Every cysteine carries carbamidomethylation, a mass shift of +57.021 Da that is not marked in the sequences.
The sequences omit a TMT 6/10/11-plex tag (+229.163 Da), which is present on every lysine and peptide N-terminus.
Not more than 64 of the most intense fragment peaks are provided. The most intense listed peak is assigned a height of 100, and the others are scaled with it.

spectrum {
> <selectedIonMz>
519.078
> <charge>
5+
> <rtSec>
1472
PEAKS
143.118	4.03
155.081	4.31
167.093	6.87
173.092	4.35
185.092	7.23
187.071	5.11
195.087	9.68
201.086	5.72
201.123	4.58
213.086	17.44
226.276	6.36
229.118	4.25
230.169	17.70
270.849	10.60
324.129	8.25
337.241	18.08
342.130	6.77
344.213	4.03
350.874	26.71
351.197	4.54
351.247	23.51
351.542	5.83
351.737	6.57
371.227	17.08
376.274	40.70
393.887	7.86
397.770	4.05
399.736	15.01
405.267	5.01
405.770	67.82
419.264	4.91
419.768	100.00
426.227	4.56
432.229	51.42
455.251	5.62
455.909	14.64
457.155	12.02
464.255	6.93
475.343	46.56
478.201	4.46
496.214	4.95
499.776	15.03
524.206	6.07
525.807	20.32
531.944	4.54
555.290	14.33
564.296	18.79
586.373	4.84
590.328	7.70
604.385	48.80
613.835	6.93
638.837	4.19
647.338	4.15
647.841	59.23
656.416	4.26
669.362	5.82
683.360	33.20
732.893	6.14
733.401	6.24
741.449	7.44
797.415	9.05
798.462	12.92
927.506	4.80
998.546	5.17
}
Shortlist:
- NKHPDEDAVEAEGHEVK | 99%
Modified residues: only the fixed ones | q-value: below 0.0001 | Protein: Serine/threonine-protein phosphatase 4 regulatory subunit 2 (PPP4R2, Q9NY27) | Taxon: Homo sapiens
Peaks accounted for: b(3)^2 at 419.768, b(7)^2 at 647.841, b(7)^3 at 432.229, y(3) at 604.385, y(2) at 475.343, y(1) at 376.274, b(8)^2 at 683.360, b(5)^3 at 350.874, b(5)^2 at 525.807, y(8)^2 at 564.296, cleaved tag at 230.169, internal-PD at 213.086, y(4)^2 at 371.227, y(7)^2 at 499.776, y(5)^2 at 399.736, b(8)^3 at 455.909, y(8)-H2O^2 at 555.290, y(5) at 798.462, internal-PDED at 457.155, internal-GH at 195.087, b(10)^2 at 797.415, internal-EGH at 324.129, b(6)^3 at 393.887, b(6)^2 at 590.328, y(4) at 741.449, internal-PD-CO at 185.092, y(6)^2 at 464.255, y(9)^2 at 613.835, internal-GH-CO at 167.093, internal-PDE at 342.130, b(9)^2+i at 733.401, b(9)^2 at 732.893, internal-EA at 201.086, y(6)-H2O^2 at 455.251, y(7) at 998.546, internal-DA at 187.071, y(3)-H2O at 586.373, y(6) at 927.506, internal-VE-CO at 201.123, b(10)^3 at 531.944, internal-EA-CO at 173.092, internal-VE at 229.118, b(7)-H2O^2 at 638.837, b(1) at 344.213

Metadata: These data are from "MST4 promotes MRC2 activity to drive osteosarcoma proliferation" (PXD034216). The biological material was derived from Homo sapiens. Experimental condition: strain: SaOS-2; material: osteosarcoma cells; tmt mix: MST4 overexpression and empty vector control, three replicates each. Cleaved with trypsin. Which instrument and fragmentation? Orbitrap Fusion and HCD.